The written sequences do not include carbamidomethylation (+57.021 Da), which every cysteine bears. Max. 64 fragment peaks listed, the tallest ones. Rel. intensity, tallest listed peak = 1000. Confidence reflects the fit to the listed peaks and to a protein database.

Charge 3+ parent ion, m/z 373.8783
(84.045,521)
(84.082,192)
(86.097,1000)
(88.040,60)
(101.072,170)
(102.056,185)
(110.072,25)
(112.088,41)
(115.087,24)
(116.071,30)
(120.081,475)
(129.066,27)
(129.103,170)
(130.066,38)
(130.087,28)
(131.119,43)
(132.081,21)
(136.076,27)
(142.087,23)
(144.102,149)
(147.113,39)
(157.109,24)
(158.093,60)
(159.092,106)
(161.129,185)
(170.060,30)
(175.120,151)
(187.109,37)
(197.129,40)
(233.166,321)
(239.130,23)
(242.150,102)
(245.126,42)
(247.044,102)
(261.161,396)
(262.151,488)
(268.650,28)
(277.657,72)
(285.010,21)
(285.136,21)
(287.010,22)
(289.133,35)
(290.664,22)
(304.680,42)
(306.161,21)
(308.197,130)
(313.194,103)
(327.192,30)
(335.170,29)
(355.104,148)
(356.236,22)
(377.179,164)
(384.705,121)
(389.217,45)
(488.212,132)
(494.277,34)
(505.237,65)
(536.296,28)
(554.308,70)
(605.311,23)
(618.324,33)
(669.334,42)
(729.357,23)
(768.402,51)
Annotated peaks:
* 175.120 = y1
* 262.151 = y2
* 377.179 = y3
* 505.237 = y4
* 618.324 = y5
* 261.161 = b2
* 157.109 = y1-H2O
* 158.093 = y1-NH3
* 245.126 = y2-NH3
* 488.212 = y4-NH3
* 729.357 = y6-NH3
* 356.236 = b3-H2O
* 233.166 = a2
* 242.150 = internal IQ
* 389.217 = internal FIQ
* 84.045 = Q-NH3 immonium
* 86.097 = L/I immonium
* 88.040 = D immonium
* 101.072 = Q immonium
* 112.088 = R-NH3 immonium
* 120.081 = F immonium
Potential peptides:
#1 IFIQLQDSR	confident, 99%
Mods: none
Molecular formula: C50H82N14O15
Precursor mass error: +4.2 ppm
Intensity explained: 62%
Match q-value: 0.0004
Observed mass: 1118.613 Da

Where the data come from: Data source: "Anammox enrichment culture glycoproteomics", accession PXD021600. Species in the dataset: Candidatus Kuenenia stuttgartensis and Candidatus Brocadia sapporoensis. Bead-beating lysis, TCA precipitation, reduction/alkylation, trypsin digestion, HLB desalting, optional ZIC glycopeptide enrichment or in-gel digestion; nanoLC C18 on Q Exactive Plus, DDA top10 (MS2 17K or 140K resolution). The sample: material: enrichment culture biomass. Proteins were digested with trypsin. Fragmentation = HCD.